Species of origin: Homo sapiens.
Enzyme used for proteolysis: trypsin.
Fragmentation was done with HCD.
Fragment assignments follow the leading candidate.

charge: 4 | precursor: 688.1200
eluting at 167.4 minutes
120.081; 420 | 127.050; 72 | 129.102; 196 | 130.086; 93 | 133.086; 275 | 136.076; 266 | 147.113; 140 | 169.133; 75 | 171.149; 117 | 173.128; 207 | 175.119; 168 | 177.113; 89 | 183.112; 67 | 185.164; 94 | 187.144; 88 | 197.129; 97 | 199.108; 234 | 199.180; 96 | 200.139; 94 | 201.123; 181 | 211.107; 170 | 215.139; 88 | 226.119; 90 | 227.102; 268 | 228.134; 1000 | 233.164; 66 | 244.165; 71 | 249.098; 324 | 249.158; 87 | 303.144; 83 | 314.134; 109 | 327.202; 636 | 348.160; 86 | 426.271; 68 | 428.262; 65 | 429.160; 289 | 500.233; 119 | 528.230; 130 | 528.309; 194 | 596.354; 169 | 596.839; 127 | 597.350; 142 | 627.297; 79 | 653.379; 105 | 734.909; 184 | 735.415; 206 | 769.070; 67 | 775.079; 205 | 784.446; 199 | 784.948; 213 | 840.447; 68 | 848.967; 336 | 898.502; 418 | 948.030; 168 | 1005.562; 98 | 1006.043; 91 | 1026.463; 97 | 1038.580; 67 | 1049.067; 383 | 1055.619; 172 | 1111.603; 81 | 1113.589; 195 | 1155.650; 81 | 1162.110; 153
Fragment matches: 175.119 (y1 +R) | 1055.619 (y10) | 528.309 (y10²⁺) | 596.839 (y11²⁺ +H) | 653.379 (y12²⁺ +L) | 734.909 (y13²⁺ +Y) | 784.446 (y14²⁺ +V) | 848.967 (y15²⁺ +E) | 898.502 (y16²⁺ +V) | 948.030 (y17²⁺ +V) | 1049.067 (y19²⁺ +SD) | 1113.589 (y20²⁺ +E) | 1162.110 (y21²⁺ +P) | 775.079 (y21³⁺) | 228.134 (b2 +VQ) | 327.202 (b3 +V) | 426.271 (b4 +V) | 1038.580 (y10-NH3) | 840.447 (y15-NH3²⁺) | 211.107 (b2-NH3) | 200.139 (a2) | 169.133 (int. VP-CO) | 197.129 (int. VP) | 199.108 (int. PE-CO) | 226.119 (int. PGA) | 227.102 (int. PE) | 314.134 (int. PES) | 429.160 (int. PESD) | 528.230 (int. PESDV) | 627.297 (int. PESDVV) | 120.081 (immonium F) | 136.076 (immonium Y) | 735.415 (y13²⁺ isotope) | 784.948 (y14²⁺ isotope)
Best candidate: VQVVPESDVVEVYLHPGAVVFGRPR picked at isotope +1
Probability correct: 90%
Modified residues: none; Chemical formula: C126H198N34O35; Calculated mass: 2747.4759 Da; Share of listed intensity explained: 68%; Bond coverage: 14 of 24; Protein: Mitochondrial inner membrane m-AAA protease component paraplegin (SPG7, Q9UQ90); Position in protein: 183-207; Protein's organism: Homo sapiens